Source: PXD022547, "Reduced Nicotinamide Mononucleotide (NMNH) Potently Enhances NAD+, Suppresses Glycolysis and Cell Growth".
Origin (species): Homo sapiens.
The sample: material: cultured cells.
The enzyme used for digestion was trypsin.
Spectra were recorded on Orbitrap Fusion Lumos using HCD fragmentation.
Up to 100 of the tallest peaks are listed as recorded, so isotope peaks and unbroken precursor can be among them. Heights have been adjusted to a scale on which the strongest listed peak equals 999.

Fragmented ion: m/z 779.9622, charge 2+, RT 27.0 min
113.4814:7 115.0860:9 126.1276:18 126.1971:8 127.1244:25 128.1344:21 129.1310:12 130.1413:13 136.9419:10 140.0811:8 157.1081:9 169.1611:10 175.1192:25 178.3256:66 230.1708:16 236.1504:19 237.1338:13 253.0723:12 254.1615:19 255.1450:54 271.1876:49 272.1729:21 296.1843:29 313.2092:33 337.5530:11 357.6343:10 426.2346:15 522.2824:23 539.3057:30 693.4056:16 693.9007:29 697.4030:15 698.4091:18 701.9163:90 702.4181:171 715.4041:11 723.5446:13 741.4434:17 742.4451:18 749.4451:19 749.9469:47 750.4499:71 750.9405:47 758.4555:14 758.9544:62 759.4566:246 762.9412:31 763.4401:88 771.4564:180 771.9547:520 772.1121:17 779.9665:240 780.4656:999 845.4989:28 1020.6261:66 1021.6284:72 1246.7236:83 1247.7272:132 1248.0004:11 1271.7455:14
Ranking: {"RRPEPIIPVTQPR": "99%"}
Error: -0.3 ppm
Matched intensity: 29%
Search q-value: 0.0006
Protein: Symplekin (SYMPK, Q92797)
Residues: 521-533
Protein's organism: Homo sapiens
Matched peaks: reporter 126.1276, reporter 127.1244, reporter 128.1344, reporter 129.1310, reporter 130.1413, y1-H2O 157.1081, y1 175.1192, y2-H2O 254.1615, y2-NH3 255.1450, y2 272.1729, b2-NH3 296.1843, b2 313.2092, int. PVTQ 426.2346, b4-NH3 522.2824, b4 539.3057, y12-NH3^2+ 693.4056, y6 697.4030, y12^2+ 701.9163, b6 749.4451, p-NH3^2+ 771.4564, p^2+ 779.9665, b7-NH3 845.4989, y9 1020.6261, y9 isotope 1021.6284, y11 1246.7236